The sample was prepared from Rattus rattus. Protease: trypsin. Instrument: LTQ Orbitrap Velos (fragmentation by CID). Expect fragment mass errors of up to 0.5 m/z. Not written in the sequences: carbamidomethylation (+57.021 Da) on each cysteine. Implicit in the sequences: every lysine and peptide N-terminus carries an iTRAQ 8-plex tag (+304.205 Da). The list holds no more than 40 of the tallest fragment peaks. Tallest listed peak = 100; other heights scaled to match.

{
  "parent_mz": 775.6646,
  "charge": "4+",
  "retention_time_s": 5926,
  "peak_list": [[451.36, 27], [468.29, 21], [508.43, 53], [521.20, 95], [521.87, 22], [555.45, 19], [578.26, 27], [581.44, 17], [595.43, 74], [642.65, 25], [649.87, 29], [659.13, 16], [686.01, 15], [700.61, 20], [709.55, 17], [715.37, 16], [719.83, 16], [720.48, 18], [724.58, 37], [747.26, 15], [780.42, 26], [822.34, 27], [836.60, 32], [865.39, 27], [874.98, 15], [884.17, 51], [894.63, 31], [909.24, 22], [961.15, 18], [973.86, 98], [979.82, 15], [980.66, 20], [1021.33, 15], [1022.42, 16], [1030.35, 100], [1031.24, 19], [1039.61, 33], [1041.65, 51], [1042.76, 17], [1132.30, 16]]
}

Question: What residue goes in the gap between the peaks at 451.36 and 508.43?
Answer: The observed gap, 57.07, agrees with the residue mass of glycine (G), 57.02.

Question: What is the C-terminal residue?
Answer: Lysine [K].

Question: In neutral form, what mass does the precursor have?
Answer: The m/z less the proton mass (1.00728), all multiplied by 4, is 3098.629 Da.

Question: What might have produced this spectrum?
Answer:
* YLQANFIESSITLFESDLESGK (prob. 0.99)

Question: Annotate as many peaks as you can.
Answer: [(1030.35, "y_16^2"), (973.86, "y_15^2"), (595.43, "y_3"), (508.43, "y_2"), (884.17, "b_13-H2O^2"), (1041.65, "b_6"), (724.58, "y_4"), (1039.61, "y_7"), (836.60, "b_12^2"), (894.63, "b_5"), (822.34, "y_12^2"), (451.36, "y_1"), (865.39, "y_13^2"), (780.42, "b_4"), (909.24, "y_14^2"), (468.29, "b_1"), (1042.76, "b_6 13C"), (709.55, "b_3"), (581.44, "b_2"), (1132.30, "b_17^2")]

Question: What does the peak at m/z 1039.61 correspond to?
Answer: The ion at m/z 1039.61 is y_7, corresponding to the last 7 residues (SDLESGK), charge 1+.

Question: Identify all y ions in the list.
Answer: y1, y2, y3, y4, y7, y12, y13, y14, y15 and y16.

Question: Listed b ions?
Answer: b1, b2, b3, b4, b5, b6, b12 and b17.

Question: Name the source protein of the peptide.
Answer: Crystallin beta-gamma domain containing 3 (Crybg3, M0RDY6, Rattus norvegicus), residues 2546 to 2567 (other genes whose proteins hold it: 1).